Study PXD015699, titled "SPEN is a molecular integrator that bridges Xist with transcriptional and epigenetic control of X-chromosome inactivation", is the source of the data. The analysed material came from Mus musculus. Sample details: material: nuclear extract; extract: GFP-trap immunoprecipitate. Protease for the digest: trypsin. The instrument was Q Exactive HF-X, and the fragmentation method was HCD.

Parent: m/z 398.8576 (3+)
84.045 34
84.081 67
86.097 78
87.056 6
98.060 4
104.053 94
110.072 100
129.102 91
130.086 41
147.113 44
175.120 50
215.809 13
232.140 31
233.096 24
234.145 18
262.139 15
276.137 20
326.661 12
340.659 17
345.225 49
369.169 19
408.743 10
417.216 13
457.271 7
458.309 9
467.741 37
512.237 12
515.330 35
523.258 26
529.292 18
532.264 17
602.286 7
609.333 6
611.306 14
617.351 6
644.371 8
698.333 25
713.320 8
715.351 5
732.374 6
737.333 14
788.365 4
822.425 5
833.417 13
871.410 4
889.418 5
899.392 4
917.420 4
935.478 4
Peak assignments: y1 +K (147.113) | y4 +RQW (617.351) | y5 +D (732.374) | y6 +T (833.417) | y6++ (417.216) | y7++ +T (467.741) | y8++ +E (532.264) | y1-H2O (129.102) | y1-NH3 (130.086) | y5-NH3 (715.351) | y8-H2O++ (523.258) | a2 (233.096) | E-H2O immonium (84.045) | K-NH3 immonium (84.081) | M immonium (104.053)
Assignment: METTDRQWK
Reliability: 99%
Elemental formula: C50H79N15O17S
Theoretical neutral mass: 1193.5499 Da
Error: +0.9 ppm
Intensity explained: 45%
Bond coverage: 6 of 8
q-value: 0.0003
Source protein: Protein Shroom2 (Shroom2, A2ALU4)
Residues: 369-377
Taxon: Mus musculus
Measured neutral mass: 1193.551 Da
Stretches of unproven order: R6-W8
Likely also present: HRQEEGLLGR/3 at m/z 398.88, with y1 (175.120) | y2 (232.140) | y3 (345.225) | y4 (458.309) | y5 (515.330) | y6 (644.371) | b6 (737.333)